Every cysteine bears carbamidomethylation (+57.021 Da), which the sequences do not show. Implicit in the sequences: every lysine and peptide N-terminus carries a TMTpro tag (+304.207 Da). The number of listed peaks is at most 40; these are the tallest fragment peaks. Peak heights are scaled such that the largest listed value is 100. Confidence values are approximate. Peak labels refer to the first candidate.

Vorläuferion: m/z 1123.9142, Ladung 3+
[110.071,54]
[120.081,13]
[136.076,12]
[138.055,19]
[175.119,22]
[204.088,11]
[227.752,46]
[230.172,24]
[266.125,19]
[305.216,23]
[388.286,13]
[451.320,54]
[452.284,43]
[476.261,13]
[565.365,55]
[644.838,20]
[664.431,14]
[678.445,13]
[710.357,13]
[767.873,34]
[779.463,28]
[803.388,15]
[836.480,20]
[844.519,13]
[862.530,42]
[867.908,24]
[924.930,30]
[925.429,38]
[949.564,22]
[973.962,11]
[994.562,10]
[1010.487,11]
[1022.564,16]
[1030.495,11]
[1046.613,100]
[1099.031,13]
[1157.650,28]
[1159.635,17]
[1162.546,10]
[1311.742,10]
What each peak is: [(451.320, "y1"), (678.445, "y3"), (862.530, "y5"), (949.564, "y6"), (1046.613, "y7"), (1311.742, "y9"), (452.284, "b1"), (565.365, "b2"), (664.431, "b3"), (779.463, "b4"), (836.480, "b5"), (1022.564, "b6"), (1159.635, "b7"), (644.838, "b8++"), (710.357, "b9++"), (767.873, "b10++"), (803.388, "b11++"), (867.908, "b12++"), (924.930, "b13++"), (1162.546, "b17++"), (844.519, "y5-H2O"), (1157.650, "y8-NH3"), (994.562, "a6"), (266.125, "int HQ"), (476.261, "int PLHQ"), (110.071, "imm H"), (120.081, "imm F"), (305.216, "tag ion"), (925.429, "b13++ isotope")]
Match: FIVDGWHEMDAENPLHQPSPSLNK (0.99)
Chemical formula: C139[13C]14H231N35[15N]4O44S | Calculated monoisotopic mass: 3368.7109 Da | Error: +2.9 ppm | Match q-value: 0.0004 | Protein match: Hydroxyacyl-coenzyme A dehydrogenase, mitochondrial (HADH, Q16836) | Protein positions: 272-295 | Taxon: Homo sapiens | Neutral mass: 3368.721 Da | Order not fixed by the main ion series: P14-L15, H16-Q17, P20-S21, L22-N23

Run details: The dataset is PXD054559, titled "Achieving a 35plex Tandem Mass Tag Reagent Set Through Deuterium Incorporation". The biological material was derived from Homo sapiens. Sample details: material: cells. Digested with trypsin. The fragmentation method was HCD.